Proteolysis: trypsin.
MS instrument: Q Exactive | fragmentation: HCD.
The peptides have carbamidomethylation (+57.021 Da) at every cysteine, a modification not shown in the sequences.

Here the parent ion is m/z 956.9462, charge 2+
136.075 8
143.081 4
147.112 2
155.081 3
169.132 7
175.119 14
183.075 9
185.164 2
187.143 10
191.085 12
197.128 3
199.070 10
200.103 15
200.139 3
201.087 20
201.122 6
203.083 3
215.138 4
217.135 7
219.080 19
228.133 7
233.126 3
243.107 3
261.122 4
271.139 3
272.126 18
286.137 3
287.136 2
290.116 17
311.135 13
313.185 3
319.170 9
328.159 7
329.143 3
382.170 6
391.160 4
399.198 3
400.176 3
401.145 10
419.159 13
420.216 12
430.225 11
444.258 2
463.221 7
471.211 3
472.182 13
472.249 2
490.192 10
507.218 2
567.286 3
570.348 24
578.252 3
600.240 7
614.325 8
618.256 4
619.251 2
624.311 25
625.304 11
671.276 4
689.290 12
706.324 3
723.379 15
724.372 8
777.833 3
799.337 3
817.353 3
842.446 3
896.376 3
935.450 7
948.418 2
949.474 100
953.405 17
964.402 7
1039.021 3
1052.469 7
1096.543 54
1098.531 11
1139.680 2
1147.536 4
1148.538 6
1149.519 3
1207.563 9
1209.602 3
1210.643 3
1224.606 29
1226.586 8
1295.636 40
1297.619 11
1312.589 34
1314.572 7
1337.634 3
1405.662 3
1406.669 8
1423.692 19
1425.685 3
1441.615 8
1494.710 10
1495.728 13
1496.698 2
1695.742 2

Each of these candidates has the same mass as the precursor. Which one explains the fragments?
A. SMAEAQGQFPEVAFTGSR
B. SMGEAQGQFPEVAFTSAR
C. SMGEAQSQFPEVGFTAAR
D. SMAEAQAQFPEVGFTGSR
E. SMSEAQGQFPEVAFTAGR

Candidate D. Ion types: b and y; matched: 12 for A, 2 for B, 2 for C, 20 for D and 2 for E.

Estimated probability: 99%
Explained peaks: 175.12 [y1], 319.17 [y3], 420.22 [y4], 567.29 [y5], 624.31 [y6], 723.38 [y7], 949.47 [y9], 1096.54 [y10], 1224.61 [y11], 1295.64 [y12], 1423.69 [y13], 1494.71 [y14], 219.08 [b2], 290.12 [b3], 419.16 [b4], 490.19 [b5], 618.26 [b6], 689.29 [b7], 817.35 [b8], 964.40 [b9], 1207.56 [y11-NH3], 1405.66 [y13-H2O], 1406.67 [y13-NH3], 401.15 [b4-H2O], 472.18 [b5-H2O], 600.24 [b6-H2O], 671.28 [b7-H2O], 799.34 [b8-H2O], 191.09 [a2], 948.42 [precursor-NH3^2], 183.08 [int(AE-H2O)], 200.10 [int(AQ)], 201.09 [int(AE)], 203.08 [int(MA)], 271.14 [int(AQA)], 272.13 [int(AEA)], 286.14 [int(EVG)], 311.14 [int(EAQ-H2O)], 328.16 [int(QAQ)], 329.14 [int(EAQ)], 399.20 [int(AQAQ)]